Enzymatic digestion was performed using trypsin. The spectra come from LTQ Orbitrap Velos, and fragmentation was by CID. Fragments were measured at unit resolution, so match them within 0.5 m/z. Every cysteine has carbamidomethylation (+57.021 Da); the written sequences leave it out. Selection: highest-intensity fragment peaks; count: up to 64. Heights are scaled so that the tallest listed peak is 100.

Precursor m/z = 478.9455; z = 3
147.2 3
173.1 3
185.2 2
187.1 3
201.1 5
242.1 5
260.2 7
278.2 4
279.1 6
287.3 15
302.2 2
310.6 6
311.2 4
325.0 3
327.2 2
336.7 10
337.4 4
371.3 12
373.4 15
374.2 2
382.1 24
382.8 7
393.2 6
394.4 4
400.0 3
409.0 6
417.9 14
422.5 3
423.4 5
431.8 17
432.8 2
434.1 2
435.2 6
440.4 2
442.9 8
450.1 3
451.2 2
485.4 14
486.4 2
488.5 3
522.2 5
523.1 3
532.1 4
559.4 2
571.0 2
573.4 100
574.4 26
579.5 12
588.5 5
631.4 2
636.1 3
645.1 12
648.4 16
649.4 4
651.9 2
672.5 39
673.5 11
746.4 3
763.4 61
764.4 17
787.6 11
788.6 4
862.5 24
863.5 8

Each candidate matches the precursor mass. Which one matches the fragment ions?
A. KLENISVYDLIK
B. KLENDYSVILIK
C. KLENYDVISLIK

C
Matches among the b and y ions: 12 for A, 16 for B and 23 for C.

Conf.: 99%
Interpreted peaks: 147.2 [y(1)] | 260.2 [y(2)] | 287.3 [y(5)++] | 336.7 [y(6)++] | 371.3 [b(3)] | 373.4 [y(3) or b(6)-H2O++] | 382.1 [b(6)++] | 431.8 [b(7)++] | 485.4 [b(4)] | 486.4 [b(4) iso1] | 573.4 [y(5)] | 574.4 [y(5) iso1] | 579.5 [b(10)-H2O++] | 645.1 [b(11)++ or y(11)-H2O++] | 648.4 [b(5)] | 649.4 [b(5) iso1] | 672.5 [y(6)] | 673.5 [y(6) iso1] | 763.4 [b(6)] | 764.4 [b(6) iso1] | 787.6 [y(7)] | 788.6 [y(7) iso1] | 862.5 [b(7)] | 863.5 [b(7) iso1]